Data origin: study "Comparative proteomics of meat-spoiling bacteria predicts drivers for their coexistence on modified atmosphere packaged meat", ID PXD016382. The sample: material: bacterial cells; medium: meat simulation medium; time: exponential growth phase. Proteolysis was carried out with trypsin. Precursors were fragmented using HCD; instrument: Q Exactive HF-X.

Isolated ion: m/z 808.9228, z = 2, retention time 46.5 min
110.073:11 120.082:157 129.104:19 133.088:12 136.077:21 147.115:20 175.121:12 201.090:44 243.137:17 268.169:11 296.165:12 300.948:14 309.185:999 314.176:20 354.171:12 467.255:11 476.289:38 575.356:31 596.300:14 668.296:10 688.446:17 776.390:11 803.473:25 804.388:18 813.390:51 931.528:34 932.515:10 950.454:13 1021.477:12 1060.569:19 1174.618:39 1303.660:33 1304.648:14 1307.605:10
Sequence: EAIENEQDIVSTIR [almost certain]
Modifications: none
Molecular formula: C67H113N19O27
Precursor mass error: +15.9 ppm
Explained intensity: 19%
Bond coverage: 10 of 13
Organism: Carnobacterium maltaromaticum
Observed mass: 1615.831 Da
Order not fixed by the main ion series: E1-A2, S11-I13
Ions assigned:
110.073 11 none
120.082 157 none
129.104 19 none
133.088 12 none
136.077 21 none
147.115 20 none
175.121 12 y1
201.090 44 b2
243.137 17 none
268.169 11 none
296.165 12 b3-H2O
300.948 14 none
309.185 999 none
314.176 20 b3
354.171 12 none
467.255 11 none
476.289 38 y4
575.356 31 y5
596.300 14 none
668.296 10 b6-H2O
688.446 17 y6
776.390 11 none
803.473 25 y7
804.388 18 none
813.390 51 none
931.528 34 y8
932.515 10 none
950.454 13 none
1021.477 12 none
1060.569 19 y9
1174.618 39 y10
1303.660 33 y11
1304.648 14 none
1307.605 10 none